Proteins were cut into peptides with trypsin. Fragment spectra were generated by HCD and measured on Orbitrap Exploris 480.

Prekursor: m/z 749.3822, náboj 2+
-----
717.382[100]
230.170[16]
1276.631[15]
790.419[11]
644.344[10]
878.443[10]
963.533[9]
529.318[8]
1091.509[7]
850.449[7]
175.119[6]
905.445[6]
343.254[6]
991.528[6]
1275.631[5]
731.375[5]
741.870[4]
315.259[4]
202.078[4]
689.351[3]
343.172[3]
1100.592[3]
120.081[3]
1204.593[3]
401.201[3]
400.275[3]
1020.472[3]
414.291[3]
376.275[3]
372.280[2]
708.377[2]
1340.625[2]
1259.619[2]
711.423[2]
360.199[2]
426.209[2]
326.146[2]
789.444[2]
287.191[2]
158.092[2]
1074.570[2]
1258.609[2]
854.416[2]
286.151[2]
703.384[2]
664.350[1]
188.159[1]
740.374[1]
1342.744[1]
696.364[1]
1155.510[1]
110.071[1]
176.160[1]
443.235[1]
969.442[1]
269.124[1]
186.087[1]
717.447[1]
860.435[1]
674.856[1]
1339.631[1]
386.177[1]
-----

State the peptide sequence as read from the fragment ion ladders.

With m/z 749.3822 and charge 2+, the precursor has a neutral mass of 1496.750 Da.

The y series is read from the C-terminus and starts from water plus a proton (19.018):
y1 175.119: +156.101 = R
y3 360.199: +185.080 = tentatively A + N, or G + Q, order unknown
y 854.416: +494.217 = a gap that this step does not resolve
y 969.442: +115.026 = D
y 1155.510: +186.068 = tentatively W, or A + D, or E + G, order unknown
Between the last y ion and the whole peptide (MH+): 342.25 = L/I with the terminal +229.16

For the b series, read from the N-terminus and start from a proton (1.007):
b1 343.254: +342.247 = L/I with the terminal +229.16
b2 414.291: +71.037 = A
b3 529.318: +115.027 = D
b4 644.344: +115.026 = D
b5 731.375: +87.031 = S
b6 878.443: +147.068 = F
b7 991.528: +113.085 = L/I

From b 991.528, y 360.199 and the neutral mass: 147.04 = M(+15.99)

Together the steps give [TMT6plex]-LADDSFLM[Oxidation]<185.080>R, with each open stretch written as its mass. I and L are not distinguished.

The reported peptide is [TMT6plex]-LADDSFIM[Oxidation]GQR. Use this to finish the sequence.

The gap of 185.080 is GQ, calculated 185.080.
Calculated mass 1496.750 Da; observed 1496.750 Da.

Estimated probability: 0.99
Fragment ions: [(120.08, "immonium F"), (158.09, "y1-NH3"), (175.12, "y1"), (230.17, "whole tag"), (286.15, "y2-NH3"), (315.26, "a1"), (343.17, "y3-NH3"), (343.25, "b1"), (360.20, "y3"), (414.29, "b2"), (443.24, "y4-CH4SO"), (529.32, "b3"), (644.34, "b4"), (703.38, "a5"), (717.38, "parent-CH4SO++"), (731.38, "b5"), (740.37, "parent-H2O++"), (790.42, "y7-CH4SO"), (850.45, "a6"), (854.42, "y7"), (860.44, "b6-H2O"), (878.44, "b6"), (905.45, "y8-CH4SO"), (963.53, "a7"), (969.44, "y8"), (991.53, "b7"), (1020.47, "y9-CH4SO"), (1074.57, "b8-CH4SO"), (1091.51, "y10-CH4SO"), (1155.51, "y10")]